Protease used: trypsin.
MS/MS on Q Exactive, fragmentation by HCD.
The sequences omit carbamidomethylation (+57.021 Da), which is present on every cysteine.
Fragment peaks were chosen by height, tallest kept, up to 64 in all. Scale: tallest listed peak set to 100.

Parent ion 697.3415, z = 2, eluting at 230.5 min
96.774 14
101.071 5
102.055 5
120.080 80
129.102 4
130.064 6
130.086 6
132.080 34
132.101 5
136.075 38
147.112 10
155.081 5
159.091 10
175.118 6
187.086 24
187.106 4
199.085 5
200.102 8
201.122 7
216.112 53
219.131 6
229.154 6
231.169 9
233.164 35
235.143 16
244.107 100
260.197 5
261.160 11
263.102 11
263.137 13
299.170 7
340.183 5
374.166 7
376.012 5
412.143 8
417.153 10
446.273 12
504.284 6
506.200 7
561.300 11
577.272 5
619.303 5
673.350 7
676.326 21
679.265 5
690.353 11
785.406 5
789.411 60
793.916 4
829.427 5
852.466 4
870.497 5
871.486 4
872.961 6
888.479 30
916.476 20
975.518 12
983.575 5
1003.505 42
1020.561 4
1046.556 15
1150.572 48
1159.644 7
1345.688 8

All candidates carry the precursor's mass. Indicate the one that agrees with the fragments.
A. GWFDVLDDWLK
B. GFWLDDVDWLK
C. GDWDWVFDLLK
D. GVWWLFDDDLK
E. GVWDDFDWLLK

Option: A; peptide: GWFDVLDDWLK.

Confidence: confident
Peak assignments: 147.112 -> y1+ | 260.197 -> y2+ | 446.273 -> y3+ | 561.300 -> y4+ | 676.326 -> y5+ | 789.411 -> y6+ | 888.479 -> y7+ | 1003.505 -> y8+ | 1150.572 -> y9+ | 244.107 -> b2+ | 506.200 -> b4+ | 129.102 -> y1-H2O+ | 130.086 -> y1-NH3+ | 216.112 -> a2+ | 263.102 -> int. FD | 120.080 -> immonium F | 159.091 -> immonium W